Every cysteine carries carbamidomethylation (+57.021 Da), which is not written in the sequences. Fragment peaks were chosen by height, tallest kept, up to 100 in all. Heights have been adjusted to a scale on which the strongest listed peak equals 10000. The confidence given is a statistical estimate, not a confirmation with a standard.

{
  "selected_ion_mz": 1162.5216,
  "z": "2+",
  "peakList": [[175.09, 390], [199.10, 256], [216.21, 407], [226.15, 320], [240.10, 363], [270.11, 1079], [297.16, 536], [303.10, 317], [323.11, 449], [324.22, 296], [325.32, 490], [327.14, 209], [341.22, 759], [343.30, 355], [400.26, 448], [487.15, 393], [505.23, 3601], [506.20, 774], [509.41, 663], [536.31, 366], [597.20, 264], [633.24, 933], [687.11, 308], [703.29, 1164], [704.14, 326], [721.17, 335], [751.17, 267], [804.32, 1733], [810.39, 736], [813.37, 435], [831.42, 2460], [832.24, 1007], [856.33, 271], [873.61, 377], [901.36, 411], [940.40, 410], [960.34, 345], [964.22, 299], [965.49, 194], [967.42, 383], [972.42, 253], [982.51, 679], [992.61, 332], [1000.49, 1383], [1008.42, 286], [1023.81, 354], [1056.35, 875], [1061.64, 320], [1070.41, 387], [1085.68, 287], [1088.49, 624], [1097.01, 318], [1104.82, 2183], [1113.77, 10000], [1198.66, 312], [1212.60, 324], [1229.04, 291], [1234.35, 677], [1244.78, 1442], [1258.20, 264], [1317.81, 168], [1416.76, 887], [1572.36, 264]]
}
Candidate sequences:
  DKVAS[+79.9663]GGGGVGDGVQEPTTGNWR	confident, 99%
Modifications: phosphorylation on S5 | Theoretical neutral mass: 2323.0230 Da | Observed mass: 2323.029 Da
Ions assigned:
m/z 1113.77: p-H3PO4++
m/z 831.42: y7+
m/z 1104.82: y22++
m/z 1244.78: y11+
m/z 832.24: y7+ isotope
m/z 633.24: y5+
m/z 1416.76: y13+
m/z 1056.35: y22-H3PO4++
m/z 810.39: b10-H3PO4+
m/z 982.51: b12-H3PO4+
m/z 1088.49: y9+
m/z 325.32: b3-H2O+
m/z 813.37: y7-H2O+
m/z 216.21: a2+
m/z 175.09: y1+
m/z 960.34: y8+
m/z 226.15: b2-H2O+
m/z 597.20: b7-H3PO4+
m/z 965.49: b11+

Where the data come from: Sample source (organism): Homo sapiens. Conditions of this sample: material: purified recombinant Drp1 protein; extract: in-gel trypsin digest. These spectra were measured on Orbitrap Fusion. Low-resolution MS/MS; allow 0.5 m/z on fragment masses.